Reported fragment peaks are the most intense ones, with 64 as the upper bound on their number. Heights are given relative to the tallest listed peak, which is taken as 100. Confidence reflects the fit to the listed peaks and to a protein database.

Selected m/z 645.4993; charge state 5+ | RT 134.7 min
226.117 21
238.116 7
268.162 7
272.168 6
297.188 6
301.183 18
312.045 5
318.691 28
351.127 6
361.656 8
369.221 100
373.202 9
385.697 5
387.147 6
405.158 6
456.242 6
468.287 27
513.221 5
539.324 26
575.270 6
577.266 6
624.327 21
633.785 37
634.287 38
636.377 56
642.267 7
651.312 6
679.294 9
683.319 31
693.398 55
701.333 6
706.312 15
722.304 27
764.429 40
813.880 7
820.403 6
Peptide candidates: {"ETSSPASPQNLQSDTPAFSY[+79.9663]ASLAGPAVPPR": 0.30, "ETSSPASPQNLQSDTPAFSYAS[+79.9663]LAGPAVPPR": 0.25, "ETSSPAS[+79.9663]PQNLQSDTPAFSYASLAGPAVPPR": 0.15, "ETSSPASPQNLQSDTPAFS[+79.9663]YASLAGPAVPPR": 0.05, "anything else": 0.25}
What each peak is (top candidate): 226.117 internal PQ, 268.162 internal PAV, 272.168 y2+, 318.691 y6++, 369.221 y3+, 387.147 b4-H2O+, 405.158 b4+, 468.287 y4+, 539.324 y5+, 636.377 y6+, 642.267 b7-H2O+, 683.319 y13++, 693.398 y7+, 764.429 y8+

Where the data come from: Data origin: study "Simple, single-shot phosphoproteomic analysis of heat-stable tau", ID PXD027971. The study covers Macaca mulatta and Rattus norvegicus. The protease here was trypsin. MS used: Q Exactive.